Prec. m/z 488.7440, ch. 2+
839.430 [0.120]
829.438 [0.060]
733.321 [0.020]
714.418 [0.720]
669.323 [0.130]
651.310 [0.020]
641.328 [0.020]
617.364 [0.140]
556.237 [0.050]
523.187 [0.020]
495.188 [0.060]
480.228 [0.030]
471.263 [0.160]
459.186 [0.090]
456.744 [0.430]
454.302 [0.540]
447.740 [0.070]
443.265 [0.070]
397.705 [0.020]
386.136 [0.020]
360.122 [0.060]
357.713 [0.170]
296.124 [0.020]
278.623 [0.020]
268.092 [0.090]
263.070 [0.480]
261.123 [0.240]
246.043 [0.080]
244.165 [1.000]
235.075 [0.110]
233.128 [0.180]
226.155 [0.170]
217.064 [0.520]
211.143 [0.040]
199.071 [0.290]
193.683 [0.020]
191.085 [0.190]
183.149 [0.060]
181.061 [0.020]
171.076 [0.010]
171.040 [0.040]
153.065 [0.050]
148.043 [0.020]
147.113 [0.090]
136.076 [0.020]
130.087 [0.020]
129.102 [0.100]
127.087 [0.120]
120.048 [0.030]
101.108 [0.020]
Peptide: M(ox)DER(cit)ALPK
Estimated probability: 55%
Other contenders: none in contention
Measured neutral mass: 975.473 Da
Annotated peaks:
244.165: y2
714.418: y6
263.070: b2
456.744: precursor-CH4SO²⁺
199.071: b2-CH4SO
226.155: y2-H2O
357.713: y6²⁺
669.323: b6-CH4SO
235.075: a2
129.102: y1-H2O
147.113: y1
829.438: y7
556.237: b5-CH4SO
120.048: a1
480.228: precursor-NH3²⁺
101.108: K immonium
130.087: y1-NH3
733.321: b6

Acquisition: The sample was sourced from Mus musculus. Sample conditions: material: brain. Enzyme: trypsin. The spectra were recorded on Q Exactive.